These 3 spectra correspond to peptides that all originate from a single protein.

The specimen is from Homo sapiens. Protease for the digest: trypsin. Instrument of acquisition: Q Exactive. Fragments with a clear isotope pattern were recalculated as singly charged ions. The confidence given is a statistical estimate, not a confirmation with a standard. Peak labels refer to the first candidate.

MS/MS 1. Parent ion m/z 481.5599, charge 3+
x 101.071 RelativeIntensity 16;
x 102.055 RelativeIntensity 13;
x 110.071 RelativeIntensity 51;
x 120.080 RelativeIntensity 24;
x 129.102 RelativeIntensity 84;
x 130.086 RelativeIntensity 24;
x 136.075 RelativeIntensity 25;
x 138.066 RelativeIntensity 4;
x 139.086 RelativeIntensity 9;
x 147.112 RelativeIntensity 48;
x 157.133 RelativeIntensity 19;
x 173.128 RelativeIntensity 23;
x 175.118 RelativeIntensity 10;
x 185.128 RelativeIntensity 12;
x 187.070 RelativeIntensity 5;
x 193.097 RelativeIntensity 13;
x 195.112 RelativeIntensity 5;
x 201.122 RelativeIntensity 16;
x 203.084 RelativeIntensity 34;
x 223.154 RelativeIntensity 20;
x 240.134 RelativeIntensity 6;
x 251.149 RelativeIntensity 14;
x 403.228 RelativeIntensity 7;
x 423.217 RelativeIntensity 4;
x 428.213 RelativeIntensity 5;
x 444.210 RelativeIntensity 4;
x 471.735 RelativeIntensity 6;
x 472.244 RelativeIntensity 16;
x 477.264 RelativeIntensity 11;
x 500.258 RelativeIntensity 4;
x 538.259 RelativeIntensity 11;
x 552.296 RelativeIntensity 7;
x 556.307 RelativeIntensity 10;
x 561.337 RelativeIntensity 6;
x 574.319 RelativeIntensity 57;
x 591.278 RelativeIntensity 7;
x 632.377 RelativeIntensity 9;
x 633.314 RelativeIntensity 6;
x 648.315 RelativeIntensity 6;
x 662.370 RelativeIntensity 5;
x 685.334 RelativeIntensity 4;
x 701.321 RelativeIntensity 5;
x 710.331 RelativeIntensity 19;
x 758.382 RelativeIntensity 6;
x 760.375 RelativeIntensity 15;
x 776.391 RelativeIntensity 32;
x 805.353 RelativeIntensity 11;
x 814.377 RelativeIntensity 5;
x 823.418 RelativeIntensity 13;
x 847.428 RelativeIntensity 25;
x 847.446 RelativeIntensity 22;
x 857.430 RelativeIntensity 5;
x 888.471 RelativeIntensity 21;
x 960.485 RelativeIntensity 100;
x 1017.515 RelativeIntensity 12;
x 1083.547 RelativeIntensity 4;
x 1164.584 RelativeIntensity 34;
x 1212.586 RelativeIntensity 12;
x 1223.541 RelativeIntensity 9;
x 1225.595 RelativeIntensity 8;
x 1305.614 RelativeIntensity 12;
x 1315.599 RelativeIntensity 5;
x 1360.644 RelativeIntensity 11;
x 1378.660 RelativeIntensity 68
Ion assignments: 147.112: y1, 477.264: y4, 574.319: y5, 760.375: y7, 888.471: y8, 1017.515: y9, 1164.584: y10, 648.315: y11^2, 129.102: y1-H2O, 130.086: y1-NH3, 556.307: y5-H2O, 500.258: y9-H2O^2, 805.353: b7-CH4SO, 428.213: internal-PTQT, 101.071: immonium Q, 102.055: immonium E, 120.080: immonium F
Match: M[Oxidation]MFEKGEPTQTK
Match confidence: 0.85
Alternative assignments: MM[Oxidation]FEKGEPTQTK (0.15)

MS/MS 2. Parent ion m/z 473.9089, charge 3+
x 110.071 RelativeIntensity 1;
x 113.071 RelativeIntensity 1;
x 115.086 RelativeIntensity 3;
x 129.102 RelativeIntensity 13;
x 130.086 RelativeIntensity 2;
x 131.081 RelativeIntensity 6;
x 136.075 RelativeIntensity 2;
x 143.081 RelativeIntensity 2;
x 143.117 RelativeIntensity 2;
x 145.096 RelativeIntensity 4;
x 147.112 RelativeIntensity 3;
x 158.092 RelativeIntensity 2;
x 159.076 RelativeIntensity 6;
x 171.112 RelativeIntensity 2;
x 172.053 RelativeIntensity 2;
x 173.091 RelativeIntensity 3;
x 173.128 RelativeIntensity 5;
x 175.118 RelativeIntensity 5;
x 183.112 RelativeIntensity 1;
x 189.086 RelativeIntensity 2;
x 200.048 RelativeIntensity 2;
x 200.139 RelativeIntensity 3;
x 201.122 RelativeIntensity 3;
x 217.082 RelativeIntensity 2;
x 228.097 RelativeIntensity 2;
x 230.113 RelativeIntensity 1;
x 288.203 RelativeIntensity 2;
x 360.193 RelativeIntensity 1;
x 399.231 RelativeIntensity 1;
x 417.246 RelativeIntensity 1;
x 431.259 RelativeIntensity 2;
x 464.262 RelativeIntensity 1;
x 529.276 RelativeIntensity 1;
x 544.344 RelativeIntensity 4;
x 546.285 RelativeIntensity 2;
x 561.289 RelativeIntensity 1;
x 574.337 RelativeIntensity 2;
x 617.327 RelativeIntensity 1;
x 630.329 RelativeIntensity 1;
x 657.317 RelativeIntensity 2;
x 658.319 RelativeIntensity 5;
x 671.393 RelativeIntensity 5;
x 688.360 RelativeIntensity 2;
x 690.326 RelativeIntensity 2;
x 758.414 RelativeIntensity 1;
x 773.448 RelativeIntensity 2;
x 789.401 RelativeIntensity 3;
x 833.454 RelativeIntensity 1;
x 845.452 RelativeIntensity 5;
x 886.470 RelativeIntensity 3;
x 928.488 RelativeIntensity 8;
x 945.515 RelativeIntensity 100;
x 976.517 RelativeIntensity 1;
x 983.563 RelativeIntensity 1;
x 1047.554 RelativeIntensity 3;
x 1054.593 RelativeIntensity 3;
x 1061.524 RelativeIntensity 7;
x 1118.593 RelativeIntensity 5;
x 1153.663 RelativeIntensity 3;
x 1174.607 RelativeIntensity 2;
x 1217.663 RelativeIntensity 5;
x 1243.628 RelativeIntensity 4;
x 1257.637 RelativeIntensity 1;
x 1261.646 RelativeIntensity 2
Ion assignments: 147.112: y1, 574.337: y5, 671.393: y6, 758.414: y7, 845.452: y8, 1061.524: y10, 1174.607: y11, 1261.646: y12, 159.076: b2, 129.102: y1-H2O, 130.086: y1-NH3, 1243.628: y12-H2O, 228.097: b3-H2O, 131.081: a2
Match: ASSLSESSPPKAMK
Match confidence: 0.99

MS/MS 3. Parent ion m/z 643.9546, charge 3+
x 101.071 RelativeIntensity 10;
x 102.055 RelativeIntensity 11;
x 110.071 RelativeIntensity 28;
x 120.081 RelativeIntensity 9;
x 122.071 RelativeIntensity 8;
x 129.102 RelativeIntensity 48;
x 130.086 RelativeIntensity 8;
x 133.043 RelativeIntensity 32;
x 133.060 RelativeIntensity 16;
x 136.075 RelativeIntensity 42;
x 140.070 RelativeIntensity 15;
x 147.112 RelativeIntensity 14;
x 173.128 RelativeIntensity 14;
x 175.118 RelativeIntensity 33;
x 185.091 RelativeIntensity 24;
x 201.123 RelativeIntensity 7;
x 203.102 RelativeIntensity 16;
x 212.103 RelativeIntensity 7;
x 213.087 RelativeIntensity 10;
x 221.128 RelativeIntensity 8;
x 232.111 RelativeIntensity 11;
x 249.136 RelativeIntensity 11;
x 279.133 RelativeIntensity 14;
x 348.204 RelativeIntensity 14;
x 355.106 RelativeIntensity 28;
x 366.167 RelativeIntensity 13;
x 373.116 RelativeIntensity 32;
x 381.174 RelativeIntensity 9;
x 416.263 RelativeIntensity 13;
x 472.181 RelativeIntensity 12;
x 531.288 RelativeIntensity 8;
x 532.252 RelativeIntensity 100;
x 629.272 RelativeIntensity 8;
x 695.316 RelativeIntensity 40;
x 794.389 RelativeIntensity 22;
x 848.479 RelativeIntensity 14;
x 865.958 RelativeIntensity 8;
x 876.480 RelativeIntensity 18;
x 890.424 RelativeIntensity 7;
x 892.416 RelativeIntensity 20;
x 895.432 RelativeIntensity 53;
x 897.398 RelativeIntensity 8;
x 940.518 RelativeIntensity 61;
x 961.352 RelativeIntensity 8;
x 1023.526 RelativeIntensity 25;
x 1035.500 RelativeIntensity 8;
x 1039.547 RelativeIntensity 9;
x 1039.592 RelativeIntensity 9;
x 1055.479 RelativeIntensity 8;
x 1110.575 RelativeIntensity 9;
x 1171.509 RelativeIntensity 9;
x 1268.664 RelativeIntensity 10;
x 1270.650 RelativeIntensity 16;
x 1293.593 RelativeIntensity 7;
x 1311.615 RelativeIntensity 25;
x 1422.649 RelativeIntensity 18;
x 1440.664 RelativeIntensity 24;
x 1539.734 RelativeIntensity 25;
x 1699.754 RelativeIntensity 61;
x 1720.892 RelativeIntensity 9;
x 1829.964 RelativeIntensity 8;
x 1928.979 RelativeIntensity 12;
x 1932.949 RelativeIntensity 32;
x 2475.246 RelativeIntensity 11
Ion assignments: 175.118: y1, 532.252: y4, 695.316: y5, 794.389: y6, 895.432: y7, 1023.526: y8, 1311.615: y10, 1440.664: y11, 1539.734: y12, 1699.754: y13, 1293.593: y10-H2O, 1422.649: y11-H2O, 213.087: b2-H2O, 373.116: b3-H2O, 472.181: b4-H2O, 102.055: a1, 203.102: a2, 173.128: internal-TV-CO, 201.123: internal-TV, 101.071: immonium Q, 133.043: immonium C(cam), 136.075: immonium Y
Match: ETC[Carbamidomethyl]VEC[Carbamidomethyl]QKTVYPMER
Match confidence: 0.99

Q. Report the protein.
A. LIM domain and actin-binding protein 1 (LIMA1, Q9UHB6).

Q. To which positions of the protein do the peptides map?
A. MMFEKGEPTQTK (199-210), ASSLSESSPPKAMK (367-380), ETCVECQKTVYPMER (388-402).

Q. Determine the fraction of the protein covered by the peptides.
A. Out of 759 residues, 41; that is 5%.